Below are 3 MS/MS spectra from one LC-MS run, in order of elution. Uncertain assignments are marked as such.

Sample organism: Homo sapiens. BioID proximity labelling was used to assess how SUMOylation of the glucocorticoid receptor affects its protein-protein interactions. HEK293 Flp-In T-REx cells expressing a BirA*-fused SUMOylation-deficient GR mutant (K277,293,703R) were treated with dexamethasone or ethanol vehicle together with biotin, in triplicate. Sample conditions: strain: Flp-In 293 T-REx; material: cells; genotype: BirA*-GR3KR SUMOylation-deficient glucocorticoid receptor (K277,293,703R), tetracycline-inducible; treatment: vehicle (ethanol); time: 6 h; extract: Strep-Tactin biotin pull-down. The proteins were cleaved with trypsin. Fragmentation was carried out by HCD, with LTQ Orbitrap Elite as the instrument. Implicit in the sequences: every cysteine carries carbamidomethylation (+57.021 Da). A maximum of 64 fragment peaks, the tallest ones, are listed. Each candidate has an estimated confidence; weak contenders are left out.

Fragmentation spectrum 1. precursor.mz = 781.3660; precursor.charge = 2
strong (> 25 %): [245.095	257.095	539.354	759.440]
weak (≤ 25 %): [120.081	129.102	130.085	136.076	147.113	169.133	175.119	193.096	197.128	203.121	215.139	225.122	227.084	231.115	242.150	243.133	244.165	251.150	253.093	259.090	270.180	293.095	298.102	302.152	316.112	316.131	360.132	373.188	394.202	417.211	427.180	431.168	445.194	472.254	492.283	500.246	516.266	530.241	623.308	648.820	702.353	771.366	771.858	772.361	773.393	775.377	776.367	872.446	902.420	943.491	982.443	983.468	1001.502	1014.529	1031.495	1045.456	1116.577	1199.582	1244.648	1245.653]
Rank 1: no peptide assigned

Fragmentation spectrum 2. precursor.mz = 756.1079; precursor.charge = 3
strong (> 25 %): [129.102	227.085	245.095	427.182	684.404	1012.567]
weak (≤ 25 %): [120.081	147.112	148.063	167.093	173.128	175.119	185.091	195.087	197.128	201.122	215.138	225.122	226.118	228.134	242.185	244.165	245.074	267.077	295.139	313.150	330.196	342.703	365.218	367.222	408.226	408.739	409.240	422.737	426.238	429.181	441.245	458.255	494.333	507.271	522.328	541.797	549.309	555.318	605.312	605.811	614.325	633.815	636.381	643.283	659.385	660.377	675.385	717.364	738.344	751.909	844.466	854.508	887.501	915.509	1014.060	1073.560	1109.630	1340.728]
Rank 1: unassigned

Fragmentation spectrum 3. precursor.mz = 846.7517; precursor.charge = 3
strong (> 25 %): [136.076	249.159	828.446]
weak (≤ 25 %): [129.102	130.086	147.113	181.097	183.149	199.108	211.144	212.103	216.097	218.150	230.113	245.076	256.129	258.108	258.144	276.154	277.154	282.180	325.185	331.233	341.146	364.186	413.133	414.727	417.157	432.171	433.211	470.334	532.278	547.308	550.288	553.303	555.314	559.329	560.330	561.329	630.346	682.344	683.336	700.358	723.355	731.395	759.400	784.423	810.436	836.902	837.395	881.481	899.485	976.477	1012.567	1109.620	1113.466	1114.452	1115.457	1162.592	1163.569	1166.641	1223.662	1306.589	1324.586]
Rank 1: no reliable match